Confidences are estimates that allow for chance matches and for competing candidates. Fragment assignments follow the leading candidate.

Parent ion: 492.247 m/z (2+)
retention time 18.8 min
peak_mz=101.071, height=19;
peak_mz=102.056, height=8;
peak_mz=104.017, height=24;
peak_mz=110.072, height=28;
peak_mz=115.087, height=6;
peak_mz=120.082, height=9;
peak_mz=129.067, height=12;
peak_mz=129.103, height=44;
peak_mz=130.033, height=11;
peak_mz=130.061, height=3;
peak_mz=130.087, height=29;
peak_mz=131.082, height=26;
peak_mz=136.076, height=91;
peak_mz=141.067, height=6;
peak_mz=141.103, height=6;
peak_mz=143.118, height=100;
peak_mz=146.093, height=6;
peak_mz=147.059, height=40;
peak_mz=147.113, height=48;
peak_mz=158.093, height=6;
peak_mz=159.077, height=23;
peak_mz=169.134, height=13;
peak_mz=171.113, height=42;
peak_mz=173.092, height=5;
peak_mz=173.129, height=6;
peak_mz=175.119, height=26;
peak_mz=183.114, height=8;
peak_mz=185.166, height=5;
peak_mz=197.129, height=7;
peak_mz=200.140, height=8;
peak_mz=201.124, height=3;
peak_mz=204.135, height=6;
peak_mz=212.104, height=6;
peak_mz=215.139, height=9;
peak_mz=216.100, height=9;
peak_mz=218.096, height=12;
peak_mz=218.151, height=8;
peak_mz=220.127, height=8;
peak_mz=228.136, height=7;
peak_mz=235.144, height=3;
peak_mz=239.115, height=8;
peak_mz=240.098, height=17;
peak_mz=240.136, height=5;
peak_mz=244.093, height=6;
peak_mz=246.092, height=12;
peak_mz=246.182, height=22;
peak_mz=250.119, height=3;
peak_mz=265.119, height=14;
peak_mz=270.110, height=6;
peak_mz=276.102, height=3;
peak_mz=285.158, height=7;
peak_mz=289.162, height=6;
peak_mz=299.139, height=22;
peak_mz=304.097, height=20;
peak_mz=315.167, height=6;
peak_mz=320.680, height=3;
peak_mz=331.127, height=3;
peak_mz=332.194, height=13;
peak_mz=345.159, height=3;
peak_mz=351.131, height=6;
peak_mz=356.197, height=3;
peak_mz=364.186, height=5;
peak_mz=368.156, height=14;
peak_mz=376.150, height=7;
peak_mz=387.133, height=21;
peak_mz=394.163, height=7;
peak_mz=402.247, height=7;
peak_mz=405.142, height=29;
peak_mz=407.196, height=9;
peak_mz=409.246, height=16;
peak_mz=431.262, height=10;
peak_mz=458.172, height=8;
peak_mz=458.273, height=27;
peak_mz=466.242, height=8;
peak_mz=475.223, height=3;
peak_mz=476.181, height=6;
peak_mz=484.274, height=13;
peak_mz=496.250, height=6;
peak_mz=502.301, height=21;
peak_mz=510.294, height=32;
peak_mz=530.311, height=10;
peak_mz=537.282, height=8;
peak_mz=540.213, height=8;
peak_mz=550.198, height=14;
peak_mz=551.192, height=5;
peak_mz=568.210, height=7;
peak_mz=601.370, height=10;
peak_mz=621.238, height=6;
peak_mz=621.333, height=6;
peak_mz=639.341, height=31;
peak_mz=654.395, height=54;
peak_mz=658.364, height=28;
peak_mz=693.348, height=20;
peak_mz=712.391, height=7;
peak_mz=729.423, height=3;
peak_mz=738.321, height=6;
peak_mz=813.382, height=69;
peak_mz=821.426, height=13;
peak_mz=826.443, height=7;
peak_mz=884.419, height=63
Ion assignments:
m/z 143.118: a2
m/z 136.076: imm(Y)
m/z 813.382: y6
m/z 884.419: y7
m/z 147.113: y1
m/z 129.103: y1-H2O
m/z 171.113: b2
m/z 510.294: y4
m/z 639.341: y5
m/z 130.087: y1-NH3
m/z 405.142: int C(+71.04)ET
m/z 246.182: y2
m/z 387.133: int C(+71.04)ET-H2O
m/z 409.246: y3
m/z 407.196: y6++
m/z 102.056: imm(E)
m/z 394.163: int ETY
m/z 376.150: int ETY-H2O
m/z 568.210: int C(+71.04)ETY
m/z 476.181: int AC(+71.04)ET
m/z 738.321: b6
m/z 364.186: int TYV
m/z 345.159: b3
Putative peptide: VAC(+71.04)ETYVK (very high)
PTMs: propionamide on C3 | Monoisotopic mass: 982.4794 Da | Bonds covered: 7 of 7 | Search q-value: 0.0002 | Measured neutral mass: 982.479 Da | Order not fixed by the main ion series: none

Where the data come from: Protease for the digest: trypsin. Spectrometer: Q Exactive.